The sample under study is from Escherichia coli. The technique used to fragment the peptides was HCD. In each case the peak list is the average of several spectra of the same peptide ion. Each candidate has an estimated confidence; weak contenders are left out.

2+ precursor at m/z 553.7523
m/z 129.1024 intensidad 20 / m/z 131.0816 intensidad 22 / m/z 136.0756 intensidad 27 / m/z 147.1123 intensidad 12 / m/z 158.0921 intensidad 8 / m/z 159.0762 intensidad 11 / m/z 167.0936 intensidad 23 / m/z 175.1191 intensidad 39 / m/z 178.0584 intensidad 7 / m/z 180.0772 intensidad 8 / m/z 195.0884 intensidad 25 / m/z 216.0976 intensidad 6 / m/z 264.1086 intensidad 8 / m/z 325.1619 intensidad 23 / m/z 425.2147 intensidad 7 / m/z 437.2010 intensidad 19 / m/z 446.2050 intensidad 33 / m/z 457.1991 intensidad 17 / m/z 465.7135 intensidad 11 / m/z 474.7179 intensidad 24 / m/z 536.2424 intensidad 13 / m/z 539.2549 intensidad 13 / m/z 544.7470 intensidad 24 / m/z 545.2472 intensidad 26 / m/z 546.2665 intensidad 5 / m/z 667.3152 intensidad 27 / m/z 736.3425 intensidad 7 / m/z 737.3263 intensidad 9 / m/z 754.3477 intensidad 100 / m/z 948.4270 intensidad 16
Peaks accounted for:
y6	754.3477
y1	175.1191
y7^2	446.2050
imm. Y	136.0756
y5	667.3152
parent-H2O^2+i	545.2472
internal GH	195.0884
y8^2	474.7179
parent-H2O^2	544.7470
internal GH-CO	167.0936
a2	131.0816
y7-H2O^2	437.2010
y8	948.4270
y4	539.2549
y8-H2O^2	465.7135
b2	159.0762
y6-NH3	737.3263
y1-NH3	158.0921
y3	425.2147
y6-H2O	736.3425
b3	216.0976
Candidate: SAGHSQNSYR
Conf.: 99%
PTMs: none; Calculated mass: 1105.4901 Da; Explained intensity: 81%